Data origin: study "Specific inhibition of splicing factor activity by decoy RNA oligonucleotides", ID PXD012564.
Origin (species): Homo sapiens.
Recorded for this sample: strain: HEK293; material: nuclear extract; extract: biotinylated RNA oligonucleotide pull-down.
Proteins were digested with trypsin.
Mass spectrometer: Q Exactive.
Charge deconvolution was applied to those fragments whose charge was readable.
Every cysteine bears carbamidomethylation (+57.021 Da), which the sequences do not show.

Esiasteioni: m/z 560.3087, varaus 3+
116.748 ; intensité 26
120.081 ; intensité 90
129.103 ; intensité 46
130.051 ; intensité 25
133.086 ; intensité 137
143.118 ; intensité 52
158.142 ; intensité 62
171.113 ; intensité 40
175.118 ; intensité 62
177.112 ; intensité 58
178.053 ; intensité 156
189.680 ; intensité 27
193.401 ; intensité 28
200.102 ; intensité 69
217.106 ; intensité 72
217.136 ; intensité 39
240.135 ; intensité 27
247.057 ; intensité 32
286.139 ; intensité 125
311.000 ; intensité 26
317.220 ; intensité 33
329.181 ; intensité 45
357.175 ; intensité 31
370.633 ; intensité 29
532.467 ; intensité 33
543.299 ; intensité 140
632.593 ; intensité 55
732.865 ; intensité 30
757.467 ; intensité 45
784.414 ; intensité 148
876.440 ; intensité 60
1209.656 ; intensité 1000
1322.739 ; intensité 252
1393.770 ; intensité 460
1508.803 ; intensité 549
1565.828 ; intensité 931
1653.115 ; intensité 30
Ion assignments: 175.118 (y1 +R), 1209.656 (y10), 1322.739 (y11 +L), 1393.770 (y12 +A), 1508.803 (y13 +D), 1565.828 (y14 +G), 171.113 (b2 +LG), 286.139 (b3 +D), 357.175 (b4 +A), 143.118 (a2), 329.181 (a4)
Sequences that fit:
- LGDALPEEIREPALR (0.90)
Modifications: none | Precursor mass error: -0.4 ppm | Explained intensity: 70% | Bonds covered: 6 of 14 | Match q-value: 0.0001 | Source protein: Kinetochore-associated protein NSL1 homolog (NSL1, Q96IY1) | Position in protein: 60-74 | Taxon: Homo sapiens | Precursor neutral mass: 1677.904 Da